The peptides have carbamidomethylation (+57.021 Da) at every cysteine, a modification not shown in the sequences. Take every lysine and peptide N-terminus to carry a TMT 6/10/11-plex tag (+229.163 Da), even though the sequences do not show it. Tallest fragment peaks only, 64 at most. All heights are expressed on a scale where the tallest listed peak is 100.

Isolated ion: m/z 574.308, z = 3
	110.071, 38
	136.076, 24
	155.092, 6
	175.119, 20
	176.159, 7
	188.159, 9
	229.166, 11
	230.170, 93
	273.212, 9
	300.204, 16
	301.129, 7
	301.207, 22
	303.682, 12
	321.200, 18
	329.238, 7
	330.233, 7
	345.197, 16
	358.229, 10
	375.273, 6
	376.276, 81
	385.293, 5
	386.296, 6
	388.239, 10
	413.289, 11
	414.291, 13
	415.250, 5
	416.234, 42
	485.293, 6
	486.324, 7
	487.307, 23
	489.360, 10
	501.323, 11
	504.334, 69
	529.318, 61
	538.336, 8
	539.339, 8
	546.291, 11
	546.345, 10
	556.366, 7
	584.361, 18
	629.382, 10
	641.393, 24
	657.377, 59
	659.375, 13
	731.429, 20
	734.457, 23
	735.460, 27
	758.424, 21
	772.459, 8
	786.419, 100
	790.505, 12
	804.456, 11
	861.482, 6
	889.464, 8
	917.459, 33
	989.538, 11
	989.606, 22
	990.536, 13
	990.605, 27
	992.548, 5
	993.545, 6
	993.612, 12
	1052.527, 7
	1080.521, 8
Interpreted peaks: [(786.419, "b5"), (230.170, "cleaved tag"), (376.276, "y1"), (504.334, "y2"), (529.318, "b3"), (657.377, "b4"), (416.234, "b2"), (110.071, "imm(H)"), (917.459, "b6"), (136.076, "imm(Y)"), (641.393, "y3"), (487.307, "y2-NH3"), (758.424, "a5"), (321.200, "y3++"), (345.197, "b1"), (501.323, "a3"), (804.456, "y4"), (629.382, "a4"), (388.239, "a2"), (889.464, "a6"), (1080.521, "b7"), (486.324, "y2-H2O"), (1052.527, "a7"), (301.129, "YH internal")]
Top hit: DALQEMYHQK
Probability: 0.99
PTMs: only the fixed ones; Elemental formula: C70[13C]8H123N17[15N]2O22S; Share of listed intensity explained: 63%; Precursor neutral mass: 1719.902 Da; Order not shown by the fragments: none

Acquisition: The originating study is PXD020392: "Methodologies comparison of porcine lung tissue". Sampled organism(s): Sus scrofa domesticus. Lung proteins extracted by boiling in SDS/NP-40 lysis buffer, BCA and in-gel quantitation, TMT 11-plex labelling, peptide fractionation, Orbitrap LC-MS with MS2, SPS-MS3 or RTS-MS3 acquisition. Experimental condition: material: lung tissue; tmt mix: control and hydrogen sulfide inhalation lung samples; fraction: fraction 4. The peptides result from digestion with trypsin. Instrument = Orbitrap Fusion Lumos; fragmentation = HCD.